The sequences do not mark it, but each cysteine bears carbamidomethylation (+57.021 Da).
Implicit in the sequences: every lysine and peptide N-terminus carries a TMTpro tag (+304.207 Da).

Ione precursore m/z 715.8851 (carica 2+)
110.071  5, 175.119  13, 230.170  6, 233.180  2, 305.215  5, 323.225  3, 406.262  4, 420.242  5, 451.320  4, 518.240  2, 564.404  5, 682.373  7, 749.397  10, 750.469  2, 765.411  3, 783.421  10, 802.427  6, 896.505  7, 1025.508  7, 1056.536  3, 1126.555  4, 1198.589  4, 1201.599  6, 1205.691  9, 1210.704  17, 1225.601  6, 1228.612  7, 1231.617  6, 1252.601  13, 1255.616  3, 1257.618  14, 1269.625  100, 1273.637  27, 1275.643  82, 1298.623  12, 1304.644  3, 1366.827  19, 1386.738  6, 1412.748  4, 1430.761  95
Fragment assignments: {"precursor": 1430.76, "y1": 175.12, "y6": 749.40, "b4": 783.42, "b5": 896.51, "y8": 1025.51, "b3": 682.37, "tag ion": 305.22, "b1": 406.26, "b4-H2O": 765.41, "b6": 1056.54, "y4-NH3": 518.24}
Candidate: TFETLCTVR (0.90)
Chemical formula: C56[13C]7H104N14[15N]2O19S | Mass error: -0.2 ppm | Share of listed intensity explained: 30% | Bond coverage: 6 of 8 | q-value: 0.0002 | Observed mass: 1429.756 Da

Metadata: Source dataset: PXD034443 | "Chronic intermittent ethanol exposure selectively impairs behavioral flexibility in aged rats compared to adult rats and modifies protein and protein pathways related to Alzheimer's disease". Species of origin: Rattus norvegicus. Recorded for this sample: material: hippocampus; time: young adult (8 weeks old at start); tmt mix: ethanol gavage and water gavage rats; fraction: 3. The digest was prepared with trypsin. Data were collected on Q Exactive HF.